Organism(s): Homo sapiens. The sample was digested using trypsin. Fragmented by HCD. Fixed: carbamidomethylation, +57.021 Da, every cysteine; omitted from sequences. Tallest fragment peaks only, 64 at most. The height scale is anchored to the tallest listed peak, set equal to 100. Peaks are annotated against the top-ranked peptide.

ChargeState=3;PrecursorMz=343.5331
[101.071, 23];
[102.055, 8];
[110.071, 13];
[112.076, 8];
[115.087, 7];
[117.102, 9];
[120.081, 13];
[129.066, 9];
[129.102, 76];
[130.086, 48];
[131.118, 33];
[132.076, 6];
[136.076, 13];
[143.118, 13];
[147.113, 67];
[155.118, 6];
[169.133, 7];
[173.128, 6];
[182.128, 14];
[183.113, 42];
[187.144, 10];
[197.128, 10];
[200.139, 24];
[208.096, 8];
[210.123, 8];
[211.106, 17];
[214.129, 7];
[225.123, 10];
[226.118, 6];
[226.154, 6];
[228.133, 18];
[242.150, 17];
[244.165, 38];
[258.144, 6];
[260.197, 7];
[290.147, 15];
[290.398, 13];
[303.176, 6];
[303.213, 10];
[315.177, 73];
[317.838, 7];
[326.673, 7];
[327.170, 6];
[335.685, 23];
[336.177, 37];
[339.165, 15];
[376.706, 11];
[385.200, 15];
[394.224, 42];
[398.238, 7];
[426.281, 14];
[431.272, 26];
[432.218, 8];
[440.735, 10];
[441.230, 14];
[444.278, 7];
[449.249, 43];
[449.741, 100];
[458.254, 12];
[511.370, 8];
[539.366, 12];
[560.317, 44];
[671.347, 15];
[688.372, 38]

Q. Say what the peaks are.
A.
147.113: y1 +K
303.213: y2 +R
431.272: y3 +Q
560.317: y4 +E
688.372: y5 +Q
394.224: y6²⁺ +V
458.254: y7²⁺ +Q
242.150: b2 +LQ
129.102: y1-H2O
130.086: y1-NH3
671.347: y5-NH3
335.685: y5-H2O²⁺
336.177: y5-NH3²⁺
449.249: y7-H2O²⁺
449.741: y7-NH3²⁺
225.123: b2-NH3
200.139: QV-CO internal
228.133: QV internal
101.071: Q immonium
102.055: E immonium

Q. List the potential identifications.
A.
1. LQVQEQRK | 0.99

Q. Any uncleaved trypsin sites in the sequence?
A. Missed cleavages: 1; C-terminal to R7.

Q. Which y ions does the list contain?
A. y1, y2, y3, y4, y5, y6 and y7.